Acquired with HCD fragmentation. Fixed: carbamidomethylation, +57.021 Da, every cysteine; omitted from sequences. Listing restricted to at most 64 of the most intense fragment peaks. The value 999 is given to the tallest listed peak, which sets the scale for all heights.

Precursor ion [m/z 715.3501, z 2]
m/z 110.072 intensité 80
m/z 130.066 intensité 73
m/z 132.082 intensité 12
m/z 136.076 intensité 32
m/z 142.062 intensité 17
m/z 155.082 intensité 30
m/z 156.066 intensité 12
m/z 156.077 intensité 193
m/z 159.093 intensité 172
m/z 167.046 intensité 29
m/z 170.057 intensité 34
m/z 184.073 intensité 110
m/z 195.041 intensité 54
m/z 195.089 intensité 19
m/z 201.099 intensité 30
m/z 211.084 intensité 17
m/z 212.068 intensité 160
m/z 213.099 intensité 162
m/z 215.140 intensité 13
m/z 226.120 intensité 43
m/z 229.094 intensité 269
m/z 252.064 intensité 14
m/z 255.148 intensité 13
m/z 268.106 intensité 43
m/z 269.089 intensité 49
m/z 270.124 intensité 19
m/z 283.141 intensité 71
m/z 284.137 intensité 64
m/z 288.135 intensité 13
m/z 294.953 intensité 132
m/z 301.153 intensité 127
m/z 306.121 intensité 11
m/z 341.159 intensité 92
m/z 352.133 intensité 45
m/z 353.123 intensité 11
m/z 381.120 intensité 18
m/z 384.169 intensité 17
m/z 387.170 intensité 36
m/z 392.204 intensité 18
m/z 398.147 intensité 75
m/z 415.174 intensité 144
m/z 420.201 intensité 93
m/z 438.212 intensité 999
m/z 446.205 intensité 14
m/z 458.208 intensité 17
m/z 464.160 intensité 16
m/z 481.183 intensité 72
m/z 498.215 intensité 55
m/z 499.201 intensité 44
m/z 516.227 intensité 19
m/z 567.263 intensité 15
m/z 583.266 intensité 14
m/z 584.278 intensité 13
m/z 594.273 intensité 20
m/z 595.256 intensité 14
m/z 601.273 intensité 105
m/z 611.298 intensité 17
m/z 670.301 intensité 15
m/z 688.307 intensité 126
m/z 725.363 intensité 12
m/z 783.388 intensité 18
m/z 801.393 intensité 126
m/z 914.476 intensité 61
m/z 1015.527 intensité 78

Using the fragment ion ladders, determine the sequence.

The precursor has m/z 715.3501 and charge 2+, which gives a neutral mass of 1428.686 Da.

The y series goes from the C-terminus, and its starting value is water plus a proton (19.018):
y1 156.077: +137.059 = H
y2 213.099: +57.022 = G
y3 284.137: +71.038 = A
y4 341.159: +57.022 = G
y5 438.212: +97.053 = P
y6 601.273: +163.061 = Y
y7 688.307: +87.034 = S
y8 801.393: +113.086 = L/I
y9 914.476: +113.083 = L/I
y10 1015.527: +101.051 = T
MH+ minus the last y ion: 414.17 = residues left unassigned

b ions in order from the N-terminus, measured from a proton (1.007):
b2 229.094: +228.087 = possibly M + P, or N + N
b3 415.174: +186.080 = W
b4 516.227: +101.053 = T

Combined: <gap 228.087>WTLLSYPGAGH. These steps give only the mass of each gap. L is written for L/I.

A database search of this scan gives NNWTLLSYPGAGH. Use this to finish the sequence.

Gap 228.087 -> NN (228.086)
Peptide mass: 1428.679 Da (calculated).

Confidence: very strong, 99%
What each peak is:
mz,ion
438.212,y5
229.094,b2
156.077,y1
159.093,imm(W)
213.099,y2
212.068,b2-NH3
415.174,b3
688.307,y7
801.393,y8
601.273,y6
341.159,y4
110.072,imm(H)
1015.527,y10
398.147,b3-NH3
283.141,internal-PGAG
284.137,y3
914.476,y9
498.215,b4-H2O
499.201,b4-NH3
226.120,internal-PGA
136.076,imm(Y)
155.082,internal-PG
201.099,a2
516.227,b4
270.124,internal-WT-H2O
195.089,y2-H2O
783.388,y8-H2O
211.084,b2-H2O
611.298,b5-H2O
670.301,y7-H2O
215.140,internal-TL
288.135,internal-WT
725.363,b6-NH3